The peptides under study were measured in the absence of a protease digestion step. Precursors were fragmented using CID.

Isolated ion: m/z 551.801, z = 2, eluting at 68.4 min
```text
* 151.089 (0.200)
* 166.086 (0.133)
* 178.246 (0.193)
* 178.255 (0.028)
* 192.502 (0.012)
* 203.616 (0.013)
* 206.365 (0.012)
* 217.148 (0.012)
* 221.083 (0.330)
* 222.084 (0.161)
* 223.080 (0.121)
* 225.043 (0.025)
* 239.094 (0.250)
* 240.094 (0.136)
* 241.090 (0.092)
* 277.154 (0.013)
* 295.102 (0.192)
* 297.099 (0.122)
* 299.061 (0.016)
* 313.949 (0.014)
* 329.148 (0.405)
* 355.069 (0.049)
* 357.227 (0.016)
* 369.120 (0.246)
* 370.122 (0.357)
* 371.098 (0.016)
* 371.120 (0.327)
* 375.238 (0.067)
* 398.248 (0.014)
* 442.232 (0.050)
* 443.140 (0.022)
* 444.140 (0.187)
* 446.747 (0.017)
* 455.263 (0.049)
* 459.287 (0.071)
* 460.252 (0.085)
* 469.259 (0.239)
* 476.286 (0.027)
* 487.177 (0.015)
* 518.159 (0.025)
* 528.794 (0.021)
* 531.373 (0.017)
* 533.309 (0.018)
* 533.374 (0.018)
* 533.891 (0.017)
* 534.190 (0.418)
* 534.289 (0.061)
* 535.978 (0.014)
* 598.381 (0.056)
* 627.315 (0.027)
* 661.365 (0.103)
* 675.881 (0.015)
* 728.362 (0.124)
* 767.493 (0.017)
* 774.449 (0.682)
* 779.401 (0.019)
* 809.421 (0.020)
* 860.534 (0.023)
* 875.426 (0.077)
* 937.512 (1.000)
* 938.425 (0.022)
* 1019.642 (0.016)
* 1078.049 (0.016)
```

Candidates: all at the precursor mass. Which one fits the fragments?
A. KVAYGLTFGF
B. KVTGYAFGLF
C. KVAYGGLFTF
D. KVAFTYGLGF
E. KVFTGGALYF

E, which is KVFTGGALYF.

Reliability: 0.99
Interpreted peaks: 166.086 (y1), 277.154 (int LY), 329.148 (y2), 357.227 (b3-H2O), 375.238 (b3), 442.232 (y3), 460.252 (b9-H2O^2+), 469.259 (b9^2+), 476.286 (b4), 533.309 (b5), 627.315 (y6), 661.365 (b7), 728.362 (y7), 774.449 (b8), 875.426 (y8), 937.512 (b9)